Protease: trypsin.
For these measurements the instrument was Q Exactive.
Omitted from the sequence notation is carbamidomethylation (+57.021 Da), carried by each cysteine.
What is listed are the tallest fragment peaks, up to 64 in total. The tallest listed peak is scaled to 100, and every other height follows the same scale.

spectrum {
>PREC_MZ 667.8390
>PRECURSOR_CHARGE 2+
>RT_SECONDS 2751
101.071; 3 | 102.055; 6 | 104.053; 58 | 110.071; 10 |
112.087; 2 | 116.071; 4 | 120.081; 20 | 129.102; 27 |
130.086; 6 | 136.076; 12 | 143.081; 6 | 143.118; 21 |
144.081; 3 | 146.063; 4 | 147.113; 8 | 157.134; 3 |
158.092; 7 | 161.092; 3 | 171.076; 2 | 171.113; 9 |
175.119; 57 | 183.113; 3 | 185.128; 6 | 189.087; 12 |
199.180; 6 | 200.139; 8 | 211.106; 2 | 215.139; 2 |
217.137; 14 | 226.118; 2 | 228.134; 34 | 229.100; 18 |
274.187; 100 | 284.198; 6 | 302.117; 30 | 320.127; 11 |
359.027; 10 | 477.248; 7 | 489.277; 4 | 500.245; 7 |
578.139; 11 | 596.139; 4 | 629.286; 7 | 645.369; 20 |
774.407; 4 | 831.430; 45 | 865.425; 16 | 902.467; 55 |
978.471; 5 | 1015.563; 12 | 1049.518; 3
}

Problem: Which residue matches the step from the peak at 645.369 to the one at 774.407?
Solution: The spacing of 129.038 matches glutamate (E), whose residue mass is 129.043.

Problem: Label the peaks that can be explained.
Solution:
  175.12 y1 +R
  489.28 y4 +SNI
  645.37 y6 +GV
  774.41 y7 +E
  831.43 y8 +G
  902.47 y9 +A
  1015.56 y10 +I
  189.09 b2 +TS
  320.13 b3 +M
  158.09 y1-NH3
  171.08 b2-H2O
  302.12 b3-H2O
  161.09 a2
  157.13 int IA-CO
  185.13 int IA
  200.14 int NI-CO
  228.13 int NI
  102.06 immonium E
  104.05 immonium M
  112.09 immonium R-NH3

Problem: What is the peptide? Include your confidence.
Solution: TSMIAGEGVSNIR
Est. probability: 0.99
Runners-up: n/a

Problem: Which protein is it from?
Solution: ABC transporter B family member 19 (ABCB19, Q9LJX0), residues 868 to 880; the same sequence is also encoded elsewhere (other genes: 3).

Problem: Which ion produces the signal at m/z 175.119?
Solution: Ion y1 is the peak at m/z 175.119: the last residue (R), charge 1+.